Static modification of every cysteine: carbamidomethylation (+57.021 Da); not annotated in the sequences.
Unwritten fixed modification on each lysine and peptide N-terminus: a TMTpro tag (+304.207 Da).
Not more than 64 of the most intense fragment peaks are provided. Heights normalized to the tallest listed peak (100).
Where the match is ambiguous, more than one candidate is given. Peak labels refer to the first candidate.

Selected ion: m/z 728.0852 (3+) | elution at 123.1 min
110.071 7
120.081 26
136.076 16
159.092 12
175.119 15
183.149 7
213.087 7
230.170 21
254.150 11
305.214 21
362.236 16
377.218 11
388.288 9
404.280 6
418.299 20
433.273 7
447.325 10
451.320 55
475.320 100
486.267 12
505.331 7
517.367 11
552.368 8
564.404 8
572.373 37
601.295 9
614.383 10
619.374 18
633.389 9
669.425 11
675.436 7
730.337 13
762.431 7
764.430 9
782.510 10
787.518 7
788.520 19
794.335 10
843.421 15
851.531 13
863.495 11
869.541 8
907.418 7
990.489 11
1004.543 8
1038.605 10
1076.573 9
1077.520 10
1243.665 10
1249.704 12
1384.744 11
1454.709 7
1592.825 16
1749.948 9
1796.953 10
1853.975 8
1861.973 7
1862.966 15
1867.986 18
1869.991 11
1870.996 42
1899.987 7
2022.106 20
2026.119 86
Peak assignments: nothing assigned
Best hit: no confident match
Precursor neutral mass: 2181.234 Da

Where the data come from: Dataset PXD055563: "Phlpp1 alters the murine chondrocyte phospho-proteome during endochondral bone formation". The sample was obtained from Mus musculus. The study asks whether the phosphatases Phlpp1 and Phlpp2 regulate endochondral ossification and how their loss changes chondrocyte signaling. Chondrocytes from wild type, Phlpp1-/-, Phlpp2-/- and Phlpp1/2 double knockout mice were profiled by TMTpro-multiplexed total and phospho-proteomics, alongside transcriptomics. Conditions of this sample: material: chondrocytes; extract: total protein (unenriched); fraction: 08. Peptides were generated by digestion with trypsin. Instrument for these spectra: Orbitrap Fusion Lumos.